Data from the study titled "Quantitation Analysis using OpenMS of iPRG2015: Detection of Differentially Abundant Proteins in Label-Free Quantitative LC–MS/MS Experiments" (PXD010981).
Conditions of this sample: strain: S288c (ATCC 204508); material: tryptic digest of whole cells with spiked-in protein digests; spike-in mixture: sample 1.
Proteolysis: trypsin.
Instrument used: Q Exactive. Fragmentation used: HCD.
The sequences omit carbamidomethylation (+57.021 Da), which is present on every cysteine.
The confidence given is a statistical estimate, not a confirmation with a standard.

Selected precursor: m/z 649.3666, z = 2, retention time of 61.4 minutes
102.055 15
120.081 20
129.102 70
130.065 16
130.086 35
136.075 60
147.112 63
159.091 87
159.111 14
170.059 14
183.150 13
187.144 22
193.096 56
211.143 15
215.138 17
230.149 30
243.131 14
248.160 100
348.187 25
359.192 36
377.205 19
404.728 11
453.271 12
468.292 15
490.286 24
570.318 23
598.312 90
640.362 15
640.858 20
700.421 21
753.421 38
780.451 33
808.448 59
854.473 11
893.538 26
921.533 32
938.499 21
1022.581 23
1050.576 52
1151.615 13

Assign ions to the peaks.
147.112  y1
248.160  y2
377.205  y3
490.286  y4
700.421  y6
598.312  b5
348.187  b6^2+
808.448  b7
404.728  b7^2+
921.533  b8
1050.576  b9
1151.615  b10
129.102  y1-H2O
130.086  y1-NH3
230.149  y2-H2O
359.192  y3-H2O
570.318  a5
780.451  a7
893.538  a8
1022.581  a9
640.362  prec-H2O^2+
640.858  prec-NH3^2+
183.150  int. PI-CO
211.143  int. PI
215.138  int. LE-CO
243.131  int. LE
453.271  int. PILE
102.055  immonium E

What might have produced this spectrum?
RNMPVPILETK
ID confidence: 99%
Not ruled out: none

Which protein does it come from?
Acetyl-CoA carboxylase (ACC1, Q00955), residues 1814 to 1824.

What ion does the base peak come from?
What appears at m/z 248.160 is y2, namely the last 2 residues (TK), charge 1+.